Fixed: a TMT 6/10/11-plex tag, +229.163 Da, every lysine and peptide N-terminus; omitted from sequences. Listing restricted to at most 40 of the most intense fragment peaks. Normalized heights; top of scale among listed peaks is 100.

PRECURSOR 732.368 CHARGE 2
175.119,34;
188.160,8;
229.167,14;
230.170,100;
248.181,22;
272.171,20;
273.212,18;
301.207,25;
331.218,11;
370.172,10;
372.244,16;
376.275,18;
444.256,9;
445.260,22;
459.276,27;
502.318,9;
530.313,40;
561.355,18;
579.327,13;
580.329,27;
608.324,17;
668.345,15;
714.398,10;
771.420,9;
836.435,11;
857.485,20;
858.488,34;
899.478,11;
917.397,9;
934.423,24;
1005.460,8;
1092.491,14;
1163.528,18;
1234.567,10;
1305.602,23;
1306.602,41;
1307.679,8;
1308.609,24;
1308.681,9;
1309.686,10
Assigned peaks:
175.119 → y1+
934.423 → y8+
1005.460 → y9+
1092.491 → y10+
1163.528 → y11+
301.207 → b1+
372.244 → b2+
459.276 → b3+
530.313 → b4+
714.398 → b6+
771.420 → b7+
899.478 → b8+
917.397 → y8-NH3+
273.212 → a1+
502.318 → a4+
370.172 → int. PSGQ
230.170 → tag ion
Candidates, best first:
#1 AASAPSGQQMMR [99%]
Modified residues: only the fixed ones | Theoretical neutral mass: 1462.7224 Da | Matched intensity: 49% | Bonds covered: 8 of 11 | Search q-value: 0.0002 | Protein: Solute carrier family 35 member B1 homolog (meigo, Q9VDD7) | Position in protein: 194-205 | Observed mass: 1462.721 Da | Order taken from the database: P5-S6, Q9-M11

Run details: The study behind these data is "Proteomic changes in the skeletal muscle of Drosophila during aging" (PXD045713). Species of origin: Drosophila melanogaster. Sample details: run type: fraction series; strain: w1118; material: thorax (skeletal muscle), male; mixed conditions: age 1 week and 8 weeks; fraction: 11. The proteins had been digested by trypsin. Recorded with HCD fragmentation (instrument: Orbitrap Fusion).